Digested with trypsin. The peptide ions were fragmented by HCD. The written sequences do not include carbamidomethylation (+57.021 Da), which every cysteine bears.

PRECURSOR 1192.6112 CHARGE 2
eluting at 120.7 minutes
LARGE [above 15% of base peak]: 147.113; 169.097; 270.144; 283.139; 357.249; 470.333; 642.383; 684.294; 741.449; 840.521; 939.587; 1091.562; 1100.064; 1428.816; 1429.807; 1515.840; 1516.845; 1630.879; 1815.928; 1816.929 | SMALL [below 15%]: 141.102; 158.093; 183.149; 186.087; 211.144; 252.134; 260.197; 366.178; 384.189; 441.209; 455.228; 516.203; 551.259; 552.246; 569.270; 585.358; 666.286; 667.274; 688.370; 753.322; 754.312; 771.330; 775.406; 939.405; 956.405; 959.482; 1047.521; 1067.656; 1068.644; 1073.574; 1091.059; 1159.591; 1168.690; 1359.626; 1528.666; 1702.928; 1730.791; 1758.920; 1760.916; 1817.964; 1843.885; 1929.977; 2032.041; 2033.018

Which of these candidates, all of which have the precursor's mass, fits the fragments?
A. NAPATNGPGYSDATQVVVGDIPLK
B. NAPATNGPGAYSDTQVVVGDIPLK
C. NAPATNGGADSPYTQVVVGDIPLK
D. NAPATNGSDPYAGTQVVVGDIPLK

Select C (NAPATNGGADSPYTQVVVGDIPLK). b and y ions that find a matching peak: 19 for A, 19 for B, 23 for C and 19 for D.

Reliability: 95%
Fragment matches:
- int. AP-CO, 141.102
- y1, 147.113
- a2, 158.093
- int. AP, 169.097
- int. IP-CO, 183.149
- b2, 186.087
- int. IP, 211.144
- int. PAT-H2O, 252.134
- y2, 260.197
- int. PAT, 270.144
- b3, 283.139
- y3, 357.249
- int. PATN, 384.189
- int. PATNG, 441.209
- b5, 455.228
- y4, 470.333
- b6-H2O, 551.259
- b6-NH3, 552.246
- b6, 569.270
- y5, 585.358
- y6, 642.383
- b8-NH3, 666.286
- int. PYTQVV, 688.370
- y7, 741.449
- y8, 840.521
- y9, 939.587
- b11, 956.405
- y10, 1067.656
- y22-H2O^2+, 1091.059
- y22-NH3^2+, 1091.562
- y22^2+, 1100.064
- y11, 1168.690
- y13, 1428.816
- y13 13C, 1429.807
- y14, 1515.840
- y14 13C, 1516.845
- y15, 1630.879
- y17, 1758.920
- y18, 1815.928
- y18 13C, 1816.929
- y19, 1929.977